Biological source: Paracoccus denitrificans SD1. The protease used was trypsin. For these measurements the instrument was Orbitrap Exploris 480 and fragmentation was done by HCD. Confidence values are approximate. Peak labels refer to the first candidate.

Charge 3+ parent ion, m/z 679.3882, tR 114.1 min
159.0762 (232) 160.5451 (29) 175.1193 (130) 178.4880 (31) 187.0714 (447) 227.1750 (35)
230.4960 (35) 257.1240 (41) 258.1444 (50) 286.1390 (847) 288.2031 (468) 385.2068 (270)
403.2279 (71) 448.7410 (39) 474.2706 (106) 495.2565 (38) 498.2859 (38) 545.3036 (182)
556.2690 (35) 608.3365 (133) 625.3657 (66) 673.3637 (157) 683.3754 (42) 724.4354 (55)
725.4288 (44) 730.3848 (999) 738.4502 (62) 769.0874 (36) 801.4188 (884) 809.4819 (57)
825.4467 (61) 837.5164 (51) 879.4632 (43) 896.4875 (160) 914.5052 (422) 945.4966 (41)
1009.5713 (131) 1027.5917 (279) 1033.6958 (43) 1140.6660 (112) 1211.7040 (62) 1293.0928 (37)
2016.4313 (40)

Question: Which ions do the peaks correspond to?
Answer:
| m/z | ion |
|---|---|
| 175.12 | y1 +R |
| 288.20 | y2 +L |
| 403.23 | y3 +D |
| 474.27 | y4 +A |
| 545.30 | y5 +A |
| 673.36 | y6 +Q |
| 730.38 | y7 +G |
| 801.42 | y8 +A |
| 914.51 | y9 +I |
| 1027.59 | y10 +L |
| 1140.67 | y11 +L |
| 1211.70 | y12 +A |
| 187.07 | b2 +DA |
| 286.14 | b3 +V |
| 385.21 | b4 +V |
| 498.29 | b5 +L |
| 683.38 | b7 +NA |
| 825.45 | b9 +AA |
| 896.49 | b10 +A |
| 1009.57 | b11 +L |
| 879.46 | b10-NH3 |
| 159.08 | a2 |
| 258.14 | a3 |
| 227.18 | internal-LL |
| 257.12 | internal-NAA |

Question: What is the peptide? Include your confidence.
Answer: {"DAVVLNAAAALLIAGQAADLR": "99%"}